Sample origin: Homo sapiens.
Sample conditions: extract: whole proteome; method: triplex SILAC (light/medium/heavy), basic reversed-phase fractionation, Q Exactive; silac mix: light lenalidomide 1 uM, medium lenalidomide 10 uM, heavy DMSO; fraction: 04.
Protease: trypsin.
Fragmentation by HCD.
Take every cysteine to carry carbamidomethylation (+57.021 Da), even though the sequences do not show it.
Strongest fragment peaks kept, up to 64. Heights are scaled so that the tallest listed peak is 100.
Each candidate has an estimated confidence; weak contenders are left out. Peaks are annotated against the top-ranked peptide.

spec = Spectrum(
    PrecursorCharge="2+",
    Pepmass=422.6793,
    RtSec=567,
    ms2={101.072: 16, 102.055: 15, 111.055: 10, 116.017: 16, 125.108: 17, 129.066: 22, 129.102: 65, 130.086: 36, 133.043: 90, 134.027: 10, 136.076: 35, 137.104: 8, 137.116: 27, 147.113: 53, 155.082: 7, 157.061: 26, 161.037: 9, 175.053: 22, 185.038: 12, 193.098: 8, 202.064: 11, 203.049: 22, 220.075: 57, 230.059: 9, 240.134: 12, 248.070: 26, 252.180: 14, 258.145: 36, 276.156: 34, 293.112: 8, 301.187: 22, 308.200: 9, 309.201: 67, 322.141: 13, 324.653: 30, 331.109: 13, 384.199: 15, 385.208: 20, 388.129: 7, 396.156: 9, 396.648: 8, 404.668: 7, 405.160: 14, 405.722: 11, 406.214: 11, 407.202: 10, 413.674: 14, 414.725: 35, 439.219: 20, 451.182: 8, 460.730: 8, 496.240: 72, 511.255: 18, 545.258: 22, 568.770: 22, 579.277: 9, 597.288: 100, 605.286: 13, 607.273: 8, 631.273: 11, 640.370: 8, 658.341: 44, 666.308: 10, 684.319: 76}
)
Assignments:
Imm-E: 102.06
y1-H2O: 129.10
y1-NH3: 130.09
a1: 133.04
Imm-Y: 136.08
y1: 147.11
a2: 220.08
b2-H2O: 230.06
b2: 248.07
y2-H2O: 258.15
y2: 276.16
int. YE: 293.11
int. TGY: 322.14
b3-H2O: 331.11
b4-H2O: 388.13
precursor-H2O²⁺: 413.67
y3: 439.22
int. TGYE: 451.18
y4: 496.24
y5-H2O: 579.28
y5: 597.29
y6-H2O: 666.31
y6: 684.32
Top hit: CSTGYEK - near certain
Formula: C34H53N9O14S
Precursor error: +0.9 ppm
Share of listed intensity explained: 54%
Protein: Nuclear pore complex protein Nup153 (NUP153, P49790)
Protein's organism: Homo sapiens
Neutral mass: 843.344 Da
Stretches of unproven order: none